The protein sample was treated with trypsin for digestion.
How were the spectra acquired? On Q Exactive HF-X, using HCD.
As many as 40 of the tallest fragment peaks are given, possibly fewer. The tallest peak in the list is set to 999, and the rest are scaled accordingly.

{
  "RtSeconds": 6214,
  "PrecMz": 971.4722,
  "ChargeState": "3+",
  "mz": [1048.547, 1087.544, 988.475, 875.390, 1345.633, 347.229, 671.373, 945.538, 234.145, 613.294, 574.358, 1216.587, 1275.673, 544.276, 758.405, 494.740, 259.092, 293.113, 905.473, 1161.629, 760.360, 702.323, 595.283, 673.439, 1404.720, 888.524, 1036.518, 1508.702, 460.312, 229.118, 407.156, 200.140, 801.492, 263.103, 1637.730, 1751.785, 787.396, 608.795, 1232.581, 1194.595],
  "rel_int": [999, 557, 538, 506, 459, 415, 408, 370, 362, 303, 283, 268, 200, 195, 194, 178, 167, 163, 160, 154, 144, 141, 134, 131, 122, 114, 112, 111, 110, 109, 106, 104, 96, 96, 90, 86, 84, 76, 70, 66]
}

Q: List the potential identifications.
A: {"HSSTTVFDLVEEYENICGSQVNILSK": 0.99}

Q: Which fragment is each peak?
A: 229.118 = internal DL, 234.145 = y2, 259.092 = internal EE, 263.103 = internal FD, 293.113 = internal EY, 347.229 = y3, 407.156 = internal YEN, 460.312 = y4, 494.740 = b9^2+, 544.276 = b10^2+, 574.358 = y5, 595.283 = b6-H2O, 608.795 = b11^2+, 613.294 = b6, 760.360 = b7, 801.492 = y7, 875.390 = b8, 888.524 = y8, 945.538 = y9, 988.475 = b9, 1048.547 = y10, 1087.544 = b10, 1161.629 = y11, 1216.587 = b11, 1275.673 = y12, 1345.633 = b12, 1404.720 = y13, 1508.702 = b13, 1637.730 = b14, 1751.785 = b15

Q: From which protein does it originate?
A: Nuclear pore complex protein Nup107 (Nup107, Q8BH74), residues 166 to 191.

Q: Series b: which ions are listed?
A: b6, b7, b8, b9, b10, b11, b12, b13, b14 and b15.

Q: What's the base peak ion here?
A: The signal at m/z 1048.547 corresponds to y10, namely the last 10 residues (CGSQVNILSK), charge 1+.

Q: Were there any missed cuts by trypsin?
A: Missed sites: 0.